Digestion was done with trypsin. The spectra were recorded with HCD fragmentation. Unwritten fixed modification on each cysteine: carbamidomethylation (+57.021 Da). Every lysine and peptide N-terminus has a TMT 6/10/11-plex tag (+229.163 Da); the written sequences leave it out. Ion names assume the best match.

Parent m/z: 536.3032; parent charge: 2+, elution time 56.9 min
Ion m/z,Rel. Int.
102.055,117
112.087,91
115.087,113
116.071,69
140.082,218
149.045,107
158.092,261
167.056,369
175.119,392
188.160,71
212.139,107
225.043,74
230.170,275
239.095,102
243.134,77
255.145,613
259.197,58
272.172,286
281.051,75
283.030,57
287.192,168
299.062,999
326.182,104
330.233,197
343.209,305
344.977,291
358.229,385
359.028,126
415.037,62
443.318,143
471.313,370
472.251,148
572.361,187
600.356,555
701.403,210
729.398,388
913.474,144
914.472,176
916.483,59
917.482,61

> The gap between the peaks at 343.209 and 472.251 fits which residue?
The separation is 129.042, consistent with glutamate (E) at residue mass 129.043.

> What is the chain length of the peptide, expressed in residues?
It contains 8 residues.

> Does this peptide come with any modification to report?
No, there is none to report.

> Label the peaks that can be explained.
- immonium E, 102.055
- immonium R-NH3, 112.087
- y1-NH3, 158.092
- y1, 175.119
- cleaved tag, 230.170
- internal-LE, 243.134
- y2-NH3, 255.145
- a1, 259.197
- y2, 272.172
- b1, 287.192
- y3-NH3, 326.182
- a2, 330.233
- y3, 343.209
- b2, 358.229
- a3, 443.318
- b3, 471.313
- y4, 472.251
- a4, 572.361
- b4, 600.356
- a5, 701.403
- b5, 729.398

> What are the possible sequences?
{"GALEEAPR": 0.99}